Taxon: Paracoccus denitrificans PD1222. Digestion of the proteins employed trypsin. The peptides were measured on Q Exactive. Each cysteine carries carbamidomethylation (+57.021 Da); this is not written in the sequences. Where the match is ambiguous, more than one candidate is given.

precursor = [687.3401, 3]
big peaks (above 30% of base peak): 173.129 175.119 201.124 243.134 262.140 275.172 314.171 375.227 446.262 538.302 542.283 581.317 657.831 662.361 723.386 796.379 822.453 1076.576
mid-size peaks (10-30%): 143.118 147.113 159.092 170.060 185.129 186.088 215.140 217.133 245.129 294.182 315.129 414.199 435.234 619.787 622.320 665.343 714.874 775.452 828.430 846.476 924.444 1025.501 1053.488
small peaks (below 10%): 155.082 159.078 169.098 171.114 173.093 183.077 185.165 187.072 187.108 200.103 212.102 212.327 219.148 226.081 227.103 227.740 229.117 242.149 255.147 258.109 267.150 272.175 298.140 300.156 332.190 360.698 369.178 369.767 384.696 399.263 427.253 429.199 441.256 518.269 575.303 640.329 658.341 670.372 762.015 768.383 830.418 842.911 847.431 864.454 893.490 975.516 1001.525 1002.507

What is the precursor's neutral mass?
2058.998 Da, from (m/z − 1.00728) × 3.

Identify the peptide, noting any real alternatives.
1. FVRDFMQENAVGQPFFK (confident, 99%)

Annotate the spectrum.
{"147.11": "y1", "294.18": "y2", "441.26": "y3", "538.30": "y4", "723.39": "y6", "822.45": "y7", "893.49": "y8", "518.27": "b4", "665.34": "b5", "796.38": "b6", "924.44": "b7", "1053.49": "b8", "619.79": "b10 2+", "219.15": "a2", "315.13": "int ENA", "414.20": "int ENAV"}

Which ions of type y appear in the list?
y1, y2, y3, y4, y6, y7 and y8.